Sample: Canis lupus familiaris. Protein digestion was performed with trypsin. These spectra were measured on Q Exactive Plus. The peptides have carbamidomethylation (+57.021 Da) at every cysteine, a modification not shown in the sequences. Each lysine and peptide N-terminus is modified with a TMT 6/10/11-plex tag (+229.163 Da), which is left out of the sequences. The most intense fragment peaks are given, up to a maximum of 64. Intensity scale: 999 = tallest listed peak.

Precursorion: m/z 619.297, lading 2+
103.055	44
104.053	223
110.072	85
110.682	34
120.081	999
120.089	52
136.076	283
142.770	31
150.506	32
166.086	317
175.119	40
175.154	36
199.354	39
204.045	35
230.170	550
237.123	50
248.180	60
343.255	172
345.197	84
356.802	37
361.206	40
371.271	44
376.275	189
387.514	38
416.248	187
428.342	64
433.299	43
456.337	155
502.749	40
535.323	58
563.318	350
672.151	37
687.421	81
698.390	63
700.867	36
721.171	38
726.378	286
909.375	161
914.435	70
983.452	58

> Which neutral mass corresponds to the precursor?
Evaluating 2 × (m/z − 1.00728) gives 1236.579 Da.

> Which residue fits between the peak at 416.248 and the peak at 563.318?
Gap: 147.070 | Match: phenylalanine (F) | Residue mass: 147.068

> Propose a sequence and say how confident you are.
WFYMGSAF (99%)

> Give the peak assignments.
ion	m/z
y1 +F	166.086
y2 +A	237.123
b1 +W	416.248
b2 +F	563.318
b3 +Y	726.378
b5 +MG	914.435
b6-H2O	983.452
a2	535.323
a3	698.390
imm. M	104.053
imm. F	120.081
imm. Y	136.076
tag ion	230.170

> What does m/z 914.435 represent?
m/z 914.435 corresponds to b5, i.e. the first 5 residues (WFYMG), charge 1+.

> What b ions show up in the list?
b1, b2, b3 and b5.

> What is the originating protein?
Lipocalin/cytosolic fatty-acid binding domain-containing protein (A0A8C0NNL4), residues 157 to 164; it is shared, with other genes numbering 1.

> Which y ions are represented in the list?
y1 and y2.